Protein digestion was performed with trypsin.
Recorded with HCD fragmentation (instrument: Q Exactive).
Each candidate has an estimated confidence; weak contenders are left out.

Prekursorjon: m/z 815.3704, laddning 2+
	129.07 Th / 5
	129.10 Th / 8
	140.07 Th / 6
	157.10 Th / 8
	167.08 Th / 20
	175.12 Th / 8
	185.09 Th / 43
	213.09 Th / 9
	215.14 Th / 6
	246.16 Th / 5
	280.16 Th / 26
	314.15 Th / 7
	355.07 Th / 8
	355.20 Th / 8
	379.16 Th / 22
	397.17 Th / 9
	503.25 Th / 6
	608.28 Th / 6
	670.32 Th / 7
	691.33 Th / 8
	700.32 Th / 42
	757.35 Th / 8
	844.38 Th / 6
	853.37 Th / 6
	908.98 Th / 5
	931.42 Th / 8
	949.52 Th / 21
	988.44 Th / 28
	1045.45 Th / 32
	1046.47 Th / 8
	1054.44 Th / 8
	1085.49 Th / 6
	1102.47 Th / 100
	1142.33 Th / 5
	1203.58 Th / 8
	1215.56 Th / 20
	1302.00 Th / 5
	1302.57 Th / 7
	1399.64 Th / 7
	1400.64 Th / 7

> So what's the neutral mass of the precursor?
1628.726 Da, obtained as 2 × (m/z − 1.00728).

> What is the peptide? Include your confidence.
ETPSLGGGSSSGTSSYR (confidence 99%)

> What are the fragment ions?
157.10  internal PS-28
167.08  internal PS-18
175.12  y1
185.09  internal PS
213.09  b2-18
355.20  internal PSLG
397.17  b4-18
608.28  y13(2+)
670.32  y6
691.33  y15-18(2+)
700.32  y15(2+)
757.35  y7
844.38  y8
931.42  y9
988.44  y10
1045.45  y11
1102.47  y12
1215.56  y13
1302.57  y14
1399.64  y15
1400.64  y15 M+1

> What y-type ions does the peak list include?
y1, y6, y7, y8, y9, y10, y11, y12, y13, y14 and y15.

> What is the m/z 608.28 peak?
At m/z 608.28 the ion is y13(2+), which denotes the last 13 residues (LGGGSSSGTSSYR), charge 2+.

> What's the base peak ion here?
Peak m/z 1102.47 -> y12: the last 12 residues (GGGSSSGTSSYR), charge 1+.

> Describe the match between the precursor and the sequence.
Calculated m/z: 815.3712; error: -1.0 ppm.